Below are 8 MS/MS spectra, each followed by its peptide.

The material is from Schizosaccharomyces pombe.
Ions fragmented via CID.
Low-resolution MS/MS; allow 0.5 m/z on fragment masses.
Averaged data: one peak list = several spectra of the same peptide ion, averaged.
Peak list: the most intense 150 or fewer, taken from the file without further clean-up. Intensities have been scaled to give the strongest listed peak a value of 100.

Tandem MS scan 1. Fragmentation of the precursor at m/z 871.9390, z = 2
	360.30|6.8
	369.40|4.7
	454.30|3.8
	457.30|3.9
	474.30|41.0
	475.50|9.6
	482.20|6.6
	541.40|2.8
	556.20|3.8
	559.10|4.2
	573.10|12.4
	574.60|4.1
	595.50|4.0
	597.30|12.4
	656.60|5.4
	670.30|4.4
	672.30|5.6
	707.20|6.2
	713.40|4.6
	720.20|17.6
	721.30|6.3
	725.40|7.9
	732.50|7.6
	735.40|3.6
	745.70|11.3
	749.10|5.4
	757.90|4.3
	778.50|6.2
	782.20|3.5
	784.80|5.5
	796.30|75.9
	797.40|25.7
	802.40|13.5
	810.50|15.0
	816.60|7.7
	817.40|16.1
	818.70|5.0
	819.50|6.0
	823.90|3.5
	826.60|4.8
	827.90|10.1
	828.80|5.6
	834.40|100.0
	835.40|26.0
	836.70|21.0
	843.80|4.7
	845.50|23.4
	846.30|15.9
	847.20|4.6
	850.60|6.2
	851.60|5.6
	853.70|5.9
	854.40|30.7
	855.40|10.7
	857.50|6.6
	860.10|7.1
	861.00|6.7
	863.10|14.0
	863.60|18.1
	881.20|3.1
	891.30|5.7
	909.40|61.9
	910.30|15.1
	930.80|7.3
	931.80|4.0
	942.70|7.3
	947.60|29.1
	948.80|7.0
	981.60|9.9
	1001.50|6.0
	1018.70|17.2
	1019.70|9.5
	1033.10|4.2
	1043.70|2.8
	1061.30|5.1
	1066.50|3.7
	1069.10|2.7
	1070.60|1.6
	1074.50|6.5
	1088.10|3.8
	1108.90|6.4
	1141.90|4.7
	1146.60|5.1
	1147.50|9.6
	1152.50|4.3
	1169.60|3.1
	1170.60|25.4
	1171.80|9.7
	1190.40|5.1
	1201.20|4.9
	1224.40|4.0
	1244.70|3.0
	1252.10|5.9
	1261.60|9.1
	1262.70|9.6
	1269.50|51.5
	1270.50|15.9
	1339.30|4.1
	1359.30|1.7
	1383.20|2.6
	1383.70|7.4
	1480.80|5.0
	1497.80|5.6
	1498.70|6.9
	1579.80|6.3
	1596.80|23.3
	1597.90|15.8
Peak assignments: 360.30 is y3; 454.30 is a5; 457.30 is y4-NH3; 474.30 is y4; 482.20 is b5; 556.20 is y5-NH3; 573.10 is y5; 597.30 is b6; 707.20 is b7-H2O; 720.20 is y6; 721.30 is y6 isotope; 725.40 is b7; 745.70 is y13++; 796.30 is b8; 797.40 is b8 isotope; 817.40 is y7-NH3; 834.40 is y7; 835.40 is y7 isotope; 863.10 is prec-H2O++; 891.30 is b9-H2O; 909.40 is b9; 910.30 is b9 isotope; 947.60 is y8; 1001.50 is y9-NH3; 1018.70 is y9; 1019.70 is y9 isotope; 1146.60 is y10; 1152.50 is b11-H2O; 1170.60 is b11; 1261.60 is y11; 1269.50 is b12; 1270.50 is b12 isotope; 1383.70 is b13; 1497.80 is b14; 1579.80 is b15-NH3; 1596.80 is b15; 1597.90 is b15 isotope
Possible sequences:
* Q[Gln->pyro-Glu]AADLDQAINFVNNVK, confident, 99%
Monoisotopic mass: 1741.8635 Da
Order not fixed by the main ion series: Q1-A3, D4-L5

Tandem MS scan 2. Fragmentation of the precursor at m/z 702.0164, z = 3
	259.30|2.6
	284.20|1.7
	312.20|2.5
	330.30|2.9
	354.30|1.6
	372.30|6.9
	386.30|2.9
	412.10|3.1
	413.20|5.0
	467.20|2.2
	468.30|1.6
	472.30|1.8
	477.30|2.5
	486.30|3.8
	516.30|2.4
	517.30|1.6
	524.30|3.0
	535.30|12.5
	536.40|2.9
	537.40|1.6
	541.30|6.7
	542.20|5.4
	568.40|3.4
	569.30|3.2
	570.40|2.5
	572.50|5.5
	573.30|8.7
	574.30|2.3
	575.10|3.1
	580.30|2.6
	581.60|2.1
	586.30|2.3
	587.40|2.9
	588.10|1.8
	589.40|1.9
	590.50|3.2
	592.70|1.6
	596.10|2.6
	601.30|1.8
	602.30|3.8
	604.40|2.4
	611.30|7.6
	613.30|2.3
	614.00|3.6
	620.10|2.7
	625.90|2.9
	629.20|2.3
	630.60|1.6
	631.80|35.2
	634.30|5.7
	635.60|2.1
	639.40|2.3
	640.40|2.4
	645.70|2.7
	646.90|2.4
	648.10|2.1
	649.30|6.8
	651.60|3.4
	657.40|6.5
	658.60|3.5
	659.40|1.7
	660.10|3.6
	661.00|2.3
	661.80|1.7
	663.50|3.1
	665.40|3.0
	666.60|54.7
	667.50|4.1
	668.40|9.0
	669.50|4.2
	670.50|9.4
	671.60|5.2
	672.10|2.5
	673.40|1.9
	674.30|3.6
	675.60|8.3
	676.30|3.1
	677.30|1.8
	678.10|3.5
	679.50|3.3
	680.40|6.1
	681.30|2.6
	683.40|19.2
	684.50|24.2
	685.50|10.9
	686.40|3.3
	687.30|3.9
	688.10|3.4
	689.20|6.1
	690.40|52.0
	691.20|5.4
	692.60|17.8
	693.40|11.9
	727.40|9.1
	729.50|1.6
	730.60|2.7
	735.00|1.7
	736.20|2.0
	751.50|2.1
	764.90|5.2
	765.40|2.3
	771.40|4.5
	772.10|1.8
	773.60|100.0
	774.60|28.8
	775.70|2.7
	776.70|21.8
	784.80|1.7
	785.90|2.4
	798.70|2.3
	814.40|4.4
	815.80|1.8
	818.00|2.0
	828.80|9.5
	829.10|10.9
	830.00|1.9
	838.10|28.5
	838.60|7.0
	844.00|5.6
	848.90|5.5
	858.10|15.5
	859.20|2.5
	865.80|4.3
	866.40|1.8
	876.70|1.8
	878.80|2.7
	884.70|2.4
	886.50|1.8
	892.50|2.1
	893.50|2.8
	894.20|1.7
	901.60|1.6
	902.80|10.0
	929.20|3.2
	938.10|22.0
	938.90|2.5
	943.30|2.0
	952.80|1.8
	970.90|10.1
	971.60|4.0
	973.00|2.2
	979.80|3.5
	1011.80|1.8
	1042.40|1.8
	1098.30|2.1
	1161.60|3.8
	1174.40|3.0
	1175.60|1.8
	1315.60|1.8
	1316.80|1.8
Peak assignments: 372.30 is y3; 535.30 is y4; 536.40 is y4 isotope; 634.30 is y5; 668.40 is y11++; 771.40 is y6; 773.60 is y13++; 829.10 is y14-H2O++; 838.10 is y14++; 858.10 is b15-H2O++; 902.80 is y15++; 938.10 is y16++; 970.90 is b17-H2O++ or b17-NH3++; 971.60 is y8
Possible sequences:
* QTAEEPLNSYSLHVYPQK, confident, 99%
Monoisotopic mass: 2103.0273 Da
Order not fixed by the main ion series: Q1-T2, P6-L7, N8-Y10, S11-L12, P16-K18

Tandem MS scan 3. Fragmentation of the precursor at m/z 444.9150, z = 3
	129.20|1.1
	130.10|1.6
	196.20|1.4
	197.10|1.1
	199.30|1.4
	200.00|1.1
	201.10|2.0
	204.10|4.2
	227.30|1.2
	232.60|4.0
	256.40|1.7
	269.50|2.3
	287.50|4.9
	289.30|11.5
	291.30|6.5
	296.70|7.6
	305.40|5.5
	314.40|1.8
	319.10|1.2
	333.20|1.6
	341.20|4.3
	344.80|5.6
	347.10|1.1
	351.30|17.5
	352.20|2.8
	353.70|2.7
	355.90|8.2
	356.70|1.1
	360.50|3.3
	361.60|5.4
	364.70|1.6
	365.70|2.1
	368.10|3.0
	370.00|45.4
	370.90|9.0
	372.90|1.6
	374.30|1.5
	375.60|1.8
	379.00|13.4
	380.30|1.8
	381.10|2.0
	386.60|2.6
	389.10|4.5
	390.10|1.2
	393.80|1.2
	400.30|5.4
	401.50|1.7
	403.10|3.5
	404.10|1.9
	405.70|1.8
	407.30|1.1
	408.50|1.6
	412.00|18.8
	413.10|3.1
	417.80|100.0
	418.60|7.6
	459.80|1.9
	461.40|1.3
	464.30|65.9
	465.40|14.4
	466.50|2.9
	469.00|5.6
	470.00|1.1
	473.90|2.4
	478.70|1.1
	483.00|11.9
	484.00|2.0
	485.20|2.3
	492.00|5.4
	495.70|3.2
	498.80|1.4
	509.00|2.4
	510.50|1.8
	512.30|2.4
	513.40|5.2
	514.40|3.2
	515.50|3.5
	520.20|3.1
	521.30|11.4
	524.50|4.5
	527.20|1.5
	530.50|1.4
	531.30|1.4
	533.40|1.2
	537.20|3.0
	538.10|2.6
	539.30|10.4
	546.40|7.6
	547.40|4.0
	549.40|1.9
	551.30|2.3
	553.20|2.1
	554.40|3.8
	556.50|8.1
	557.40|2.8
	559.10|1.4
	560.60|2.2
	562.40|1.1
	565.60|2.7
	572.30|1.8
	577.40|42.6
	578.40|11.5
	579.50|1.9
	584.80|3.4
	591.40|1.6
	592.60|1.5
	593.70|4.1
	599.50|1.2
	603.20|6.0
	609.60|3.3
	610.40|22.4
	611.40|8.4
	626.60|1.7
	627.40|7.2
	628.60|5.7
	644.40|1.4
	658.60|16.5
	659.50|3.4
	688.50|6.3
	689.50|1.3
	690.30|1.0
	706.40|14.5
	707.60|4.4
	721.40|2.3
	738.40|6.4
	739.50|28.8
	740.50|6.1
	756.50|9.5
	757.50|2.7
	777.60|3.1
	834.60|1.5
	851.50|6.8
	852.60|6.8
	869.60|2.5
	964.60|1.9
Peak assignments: 289.30 is y5++; 351.30 is y3; 352.20 is y3 isotope; 370.00 is b7-H2O++; 379.00 is b7++; 464.30 is y4; 465.40 is y4 isotope; 483.00 is b9-H2O++; 539.30 is b5-NH3; 546.40 is y10++; 556.50 is b10-H2O++ or b5; 577.40 is y5; 578.40 is y5 isotope; 610.40 is b6-NH3; 611.40 is b6-NH3 isotope; 627.40 is b6; 706.40 is y6; 707.60 is y6 isotope; 756.50 is b7; 757.50 is b7 isotope; 869.60 is b8
Possible sequences:
* QLRGTAELIM[Oxidation]GK, confident, 99%
Monoisotopic mass: 1331.7231 Da
Order not fixed by the main ion series: Q1-L2, R3-A6, M10-K12

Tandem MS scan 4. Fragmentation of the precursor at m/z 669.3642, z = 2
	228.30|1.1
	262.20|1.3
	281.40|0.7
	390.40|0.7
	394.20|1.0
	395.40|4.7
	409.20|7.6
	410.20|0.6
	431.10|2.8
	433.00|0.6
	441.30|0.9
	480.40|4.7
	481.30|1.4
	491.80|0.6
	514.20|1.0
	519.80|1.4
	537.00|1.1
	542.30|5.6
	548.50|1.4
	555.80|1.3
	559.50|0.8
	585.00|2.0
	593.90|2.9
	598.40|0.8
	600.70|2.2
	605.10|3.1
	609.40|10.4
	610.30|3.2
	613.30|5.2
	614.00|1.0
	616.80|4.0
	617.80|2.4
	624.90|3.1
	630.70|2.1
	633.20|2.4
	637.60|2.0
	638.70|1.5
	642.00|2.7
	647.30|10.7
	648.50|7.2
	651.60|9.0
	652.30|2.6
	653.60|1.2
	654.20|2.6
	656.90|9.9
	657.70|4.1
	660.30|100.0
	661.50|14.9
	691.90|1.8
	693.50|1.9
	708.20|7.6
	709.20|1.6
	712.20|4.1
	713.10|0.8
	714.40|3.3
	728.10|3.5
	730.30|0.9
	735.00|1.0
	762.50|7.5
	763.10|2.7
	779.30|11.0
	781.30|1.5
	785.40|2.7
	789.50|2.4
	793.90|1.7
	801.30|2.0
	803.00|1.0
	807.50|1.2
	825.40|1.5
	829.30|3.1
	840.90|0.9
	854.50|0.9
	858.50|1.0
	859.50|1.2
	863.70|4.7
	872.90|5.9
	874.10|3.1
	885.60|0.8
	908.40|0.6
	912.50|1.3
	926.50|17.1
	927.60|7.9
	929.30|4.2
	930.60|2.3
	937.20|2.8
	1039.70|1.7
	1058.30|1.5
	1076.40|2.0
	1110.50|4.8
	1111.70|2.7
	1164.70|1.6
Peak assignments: 409.20 is y3; 410.20 is y3 isotope; 480.40 is y4; 481.30 is y4 isotope; 542.30 is b5-NH3; 609.40 is y5; 610.30 is y5 isotope; 613.30 is b6-NH3; 660.30 is prec-H2O++; 708.20 is y6; 709.20 is y6 isotope; 779.30 is y7; 926.50 is y8; 927.60 is y8 isotope; 929.30 is b9; 1076.40 is b10; 1110.50 is y10; 1111.70 is y10 isotope
Possible sequences:
* QVALFAVEAFSR, confident, 99%
Monoisotopic mass: 1336.7139 Da
Order not fixed by the main ion series: Q1-V2, A3-L4, S11-R12

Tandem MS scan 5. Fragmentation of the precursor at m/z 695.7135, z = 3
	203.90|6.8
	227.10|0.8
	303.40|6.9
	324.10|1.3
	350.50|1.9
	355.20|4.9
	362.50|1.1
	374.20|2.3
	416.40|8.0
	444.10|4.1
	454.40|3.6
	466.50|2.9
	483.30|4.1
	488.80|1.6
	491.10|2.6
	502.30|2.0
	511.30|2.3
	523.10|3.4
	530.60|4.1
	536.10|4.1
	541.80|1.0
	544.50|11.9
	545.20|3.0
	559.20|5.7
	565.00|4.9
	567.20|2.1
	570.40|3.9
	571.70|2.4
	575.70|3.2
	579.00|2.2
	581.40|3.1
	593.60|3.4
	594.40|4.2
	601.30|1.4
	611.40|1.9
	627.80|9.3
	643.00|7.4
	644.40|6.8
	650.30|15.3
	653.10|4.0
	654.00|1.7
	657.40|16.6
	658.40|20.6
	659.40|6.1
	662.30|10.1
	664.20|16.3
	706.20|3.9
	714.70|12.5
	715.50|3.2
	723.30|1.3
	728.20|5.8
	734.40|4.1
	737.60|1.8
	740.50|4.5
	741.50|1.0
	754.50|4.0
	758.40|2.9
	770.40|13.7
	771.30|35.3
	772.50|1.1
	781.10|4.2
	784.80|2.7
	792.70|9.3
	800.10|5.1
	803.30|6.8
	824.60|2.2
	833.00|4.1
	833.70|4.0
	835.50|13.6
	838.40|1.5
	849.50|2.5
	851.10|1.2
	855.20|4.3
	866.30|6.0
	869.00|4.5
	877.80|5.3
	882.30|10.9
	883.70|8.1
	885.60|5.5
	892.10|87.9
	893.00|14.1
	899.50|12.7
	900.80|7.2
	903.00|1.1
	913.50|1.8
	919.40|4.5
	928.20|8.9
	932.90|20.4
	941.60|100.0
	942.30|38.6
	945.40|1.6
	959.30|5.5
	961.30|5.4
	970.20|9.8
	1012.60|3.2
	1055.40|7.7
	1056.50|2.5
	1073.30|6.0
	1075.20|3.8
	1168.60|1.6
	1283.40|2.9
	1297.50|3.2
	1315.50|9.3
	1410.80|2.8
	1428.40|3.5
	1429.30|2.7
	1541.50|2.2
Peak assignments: 355.20 is b3; 416.40 is y4; 483.30 is b4; 544.50 is y5; 657.40 is y6; 658.40 is b11++; 714.70 is b12++; 740.50 is b6; 741.50 is b6 isotope; 770.40 is y7; 771.30 is b13++; 835.50 is b14++; 892.10 is b15++; 899.50 is y8; 932.90 is b16-H2O++ or b16-NH3++; 941.60 is b16++; 942.30 is b8; 970.20 is b17++ or y17-H2O++; 1012.60 is y9; 1055.40 is b9-H2O; 1056.50 is b9-H2O isotope; 1073.30 is b9; 1315.50 is b11
Possible sequences:
* QIIQQEDSMLEIIQLVGK, confident, 99%
Monoisotopic mass: 2084.1187 Da
Order not fixed by the main ion series: Q1-I3, Q5-E6, D7-S8, G17-K18

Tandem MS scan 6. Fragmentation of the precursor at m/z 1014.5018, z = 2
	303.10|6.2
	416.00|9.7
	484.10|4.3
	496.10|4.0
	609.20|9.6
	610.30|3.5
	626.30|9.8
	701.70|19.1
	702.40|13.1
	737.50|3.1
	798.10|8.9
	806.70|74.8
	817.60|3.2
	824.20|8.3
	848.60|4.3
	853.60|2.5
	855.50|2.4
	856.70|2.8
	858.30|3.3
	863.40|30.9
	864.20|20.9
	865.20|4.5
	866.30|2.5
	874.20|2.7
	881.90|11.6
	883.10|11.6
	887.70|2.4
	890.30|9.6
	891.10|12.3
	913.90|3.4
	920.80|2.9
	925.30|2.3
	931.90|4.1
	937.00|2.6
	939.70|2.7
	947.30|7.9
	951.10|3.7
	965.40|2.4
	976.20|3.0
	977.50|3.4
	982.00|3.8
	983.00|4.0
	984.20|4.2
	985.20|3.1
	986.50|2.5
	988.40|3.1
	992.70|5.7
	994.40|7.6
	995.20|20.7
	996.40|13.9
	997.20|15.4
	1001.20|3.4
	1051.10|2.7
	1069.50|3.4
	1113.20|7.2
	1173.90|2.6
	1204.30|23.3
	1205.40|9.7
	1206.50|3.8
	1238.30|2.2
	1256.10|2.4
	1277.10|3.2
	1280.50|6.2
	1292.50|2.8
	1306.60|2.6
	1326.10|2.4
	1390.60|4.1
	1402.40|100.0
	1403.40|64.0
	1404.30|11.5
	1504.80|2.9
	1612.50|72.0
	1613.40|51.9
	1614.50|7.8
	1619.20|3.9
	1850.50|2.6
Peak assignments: 416.00 is b4; 496.10 is b5-NH3; 609.20 is b6-NH3; 610.30 is b6-NH3 isotope; 626.30 is b6; 701.70 is y12++; 806.70 is y14++; 824.20 is b8; 863.40 is y15++; 976.20 is y8-H2O; 994.40 is y8; 1204.30 is y10; 1205.40 is y10 isotope; 1390.60 is b13; 1402.40 is y12; 1403.40 is y12 isotope; 1612.50 is y14; 1613.40 is y14 isotope
Possible sequences:
* NGMLPIPTPIEQVNDMMK, confident, 99%
Monoisotopic mass: 2026.9890 Da
Order not fixed by the main ion series: N1-M3, P5-I6, P7-T8, P9-I10, E11-V13, N14-K18

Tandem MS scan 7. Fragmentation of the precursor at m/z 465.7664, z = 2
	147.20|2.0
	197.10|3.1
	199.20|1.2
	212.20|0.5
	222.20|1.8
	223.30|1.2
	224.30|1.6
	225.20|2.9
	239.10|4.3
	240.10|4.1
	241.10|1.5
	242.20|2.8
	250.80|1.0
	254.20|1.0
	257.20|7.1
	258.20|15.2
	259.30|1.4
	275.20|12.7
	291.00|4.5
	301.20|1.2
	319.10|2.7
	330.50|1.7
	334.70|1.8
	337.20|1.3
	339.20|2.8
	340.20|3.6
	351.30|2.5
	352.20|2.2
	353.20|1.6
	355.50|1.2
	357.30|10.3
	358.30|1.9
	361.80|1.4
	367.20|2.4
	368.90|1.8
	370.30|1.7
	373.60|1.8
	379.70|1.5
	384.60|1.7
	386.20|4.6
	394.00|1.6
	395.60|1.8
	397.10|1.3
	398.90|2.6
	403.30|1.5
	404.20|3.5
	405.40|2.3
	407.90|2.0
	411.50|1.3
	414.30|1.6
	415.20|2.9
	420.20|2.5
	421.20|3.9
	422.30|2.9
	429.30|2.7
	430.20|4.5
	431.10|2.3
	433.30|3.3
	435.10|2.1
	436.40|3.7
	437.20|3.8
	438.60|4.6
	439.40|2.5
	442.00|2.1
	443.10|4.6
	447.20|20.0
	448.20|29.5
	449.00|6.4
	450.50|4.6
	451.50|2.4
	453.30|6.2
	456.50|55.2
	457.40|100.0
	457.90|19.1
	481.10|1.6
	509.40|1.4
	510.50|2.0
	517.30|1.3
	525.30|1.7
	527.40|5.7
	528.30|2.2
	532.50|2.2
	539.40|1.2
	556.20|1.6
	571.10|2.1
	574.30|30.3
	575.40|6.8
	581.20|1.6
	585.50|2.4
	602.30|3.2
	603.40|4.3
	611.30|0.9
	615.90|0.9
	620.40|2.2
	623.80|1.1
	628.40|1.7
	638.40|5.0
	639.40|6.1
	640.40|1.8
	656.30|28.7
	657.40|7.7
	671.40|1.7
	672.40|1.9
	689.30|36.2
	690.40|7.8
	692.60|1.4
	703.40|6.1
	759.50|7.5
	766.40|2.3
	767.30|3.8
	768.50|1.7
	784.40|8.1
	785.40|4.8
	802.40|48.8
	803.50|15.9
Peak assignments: 147.20 is y1; 225.20 is b2-NH3; 242.20 is b2; 258.20 is y2-NH3; 275.20 is y2; 339.20 is b3-H2O; 340.20 is b3-NH3; 357.30 is b3; 358.30 is b3 isotope; 404.20 is y3; 456.50 is prec-H2O++; 527.40 is b5; 528.30 is b5 isotope; 574.30 is y5; 575.40 is y5 isotope; 638.40 is b6-H2O; 639.40 is b6-NH3; 640.40 is b6-NH3 isotope; 656.30 is b6; 657.40 is b6 isotope; 689.30 is y6; 690.40 is y6 isotope; 766.40 is b7-H2O; 784.40 is b7; 802.40 is y7; 803.50 is y7 isotope
Possible sequences:
* KLDGIEQK, confident, 99%
Monoisotopic mass: 929.5182 Da
Order not fixed by the main ion series: G4-I5

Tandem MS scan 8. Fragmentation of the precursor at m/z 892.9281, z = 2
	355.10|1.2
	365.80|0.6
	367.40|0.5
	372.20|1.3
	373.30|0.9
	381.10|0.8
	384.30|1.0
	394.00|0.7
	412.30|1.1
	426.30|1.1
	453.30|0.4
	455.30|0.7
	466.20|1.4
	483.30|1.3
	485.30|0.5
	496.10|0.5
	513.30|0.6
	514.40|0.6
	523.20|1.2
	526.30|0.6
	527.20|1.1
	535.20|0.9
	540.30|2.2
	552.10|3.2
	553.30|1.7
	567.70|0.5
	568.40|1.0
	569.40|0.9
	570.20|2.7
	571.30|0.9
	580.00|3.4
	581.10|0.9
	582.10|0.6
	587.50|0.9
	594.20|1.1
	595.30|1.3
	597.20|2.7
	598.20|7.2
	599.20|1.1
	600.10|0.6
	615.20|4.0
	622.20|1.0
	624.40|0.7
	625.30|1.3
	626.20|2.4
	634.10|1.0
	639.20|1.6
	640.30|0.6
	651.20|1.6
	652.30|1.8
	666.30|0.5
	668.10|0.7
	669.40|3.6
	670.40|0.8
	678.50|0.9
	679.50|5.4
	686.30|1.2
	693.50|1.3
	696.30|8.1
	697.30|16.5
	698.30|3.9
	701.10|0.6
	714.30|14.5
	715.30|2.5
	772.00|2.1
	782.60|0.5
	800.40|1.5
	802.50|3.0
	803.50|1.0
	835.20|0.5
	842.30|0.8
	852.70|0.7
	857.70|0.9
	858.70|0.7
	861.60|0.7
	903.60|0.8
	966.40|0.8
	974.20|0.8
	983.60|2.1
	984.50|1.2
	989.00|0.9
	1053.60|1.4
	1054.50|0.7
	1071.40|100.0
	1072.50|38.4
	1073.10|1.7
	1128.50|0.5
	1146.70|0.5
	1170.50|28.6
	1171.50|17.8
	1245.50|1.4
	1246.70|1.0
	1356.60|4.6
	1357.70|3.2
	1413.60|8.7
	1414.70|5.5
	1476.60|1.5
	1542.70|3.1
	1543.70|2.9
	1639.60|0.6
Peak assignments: 540.30 is y4; 597.20 is b6-H2O; 598.20 is b6-NH3; 599.20 is b6-NH3 isotope; 615.20 is b6; 696.30 is b7-H2O; 697.30 is b7-NH3; 714.30 is b7; 715.30 is b7 isotope; 772.00 is y13++; 802.50 is y6; 803.50 is y6 isotope; 1071.40 is y9; 1072.50 is y9 isotope; 1170.50 is y10; 1171.50 is y10 isotope; 1356.60 is y11; 1357.70 is y11 isotope; 1413.60 is y12; 1414.70 is y12 isotope; 1542.70 is y13; 1543.70 is y13 isotope
Possible sequences:
* NGAEGWVPATYVTEYK, confident, 99%
Monoisotopic mass: 1783.8417 Da
Order not fixed by the main ion series: N1-A3, P8-T10, Y11-V12, T13-K16